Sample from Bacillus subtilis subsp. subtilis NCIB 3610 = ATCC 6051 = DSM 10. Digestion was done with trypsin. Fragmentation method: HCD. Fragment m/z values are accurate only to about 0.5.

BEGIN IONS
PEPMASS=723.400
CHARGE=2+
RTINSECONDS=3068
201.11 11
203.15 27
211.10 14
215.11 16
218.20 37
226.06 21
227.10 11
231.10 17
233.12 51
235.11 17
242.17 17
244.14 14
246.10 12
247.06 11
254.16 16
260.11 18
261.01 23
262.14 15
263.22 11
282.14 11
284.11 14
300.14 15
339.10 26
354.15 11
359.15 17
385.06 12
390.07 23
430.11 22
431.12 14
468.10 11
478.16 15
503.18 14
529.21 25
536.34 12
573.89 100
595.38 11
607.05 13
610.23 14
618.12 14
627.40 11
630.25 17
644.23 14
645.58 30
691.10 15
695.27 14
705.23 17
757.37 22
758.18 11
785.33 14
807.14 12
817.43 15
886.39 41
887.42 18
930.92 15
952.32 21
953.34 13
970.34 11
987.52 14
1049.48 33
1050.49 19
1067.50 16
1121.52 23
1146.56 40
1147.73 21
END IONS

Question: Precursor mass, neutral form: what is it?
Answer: That works out to 1444.785 Da: (m/z − 1.00728) × 2.

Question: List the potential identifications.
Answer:
- ADLPYEIDGIVIK (0.99)

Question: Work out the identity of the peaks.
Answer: 573.89 -> y10++, 886.39 -> y8+, 1146.56 -> y10+, 1049.48 -> y9+, 529.21 -> y5+, 757.37 -> y7+, 1147.73 -> y10+ 13C, 1050.49 -> y9+ 13C, 887.42 -> y8+ 13C, 260.11 -> y2+, 630.25 -> y11++, 359.15 -> y3+, 242.17 -> y2-H2O+, 300.14 -> b3+, 644.23 -> y6+, 758.18 -> y7+ 13C, 282.14 -> b3-H2O+

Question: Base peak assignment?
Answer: m/z 573.89 corresponds to y10++, i.e. the last 10 residues (PYEIDGIVIK), charge 2+.

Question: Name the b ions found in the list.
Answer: b3.

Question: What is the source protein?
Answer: DNA ligase (ligA, O31498), residues 274 to 286.

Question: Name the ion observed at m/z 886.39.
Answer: mz=886.39; ion=y8+; description=the last 8 residues (EIDGIVIK), charge 1+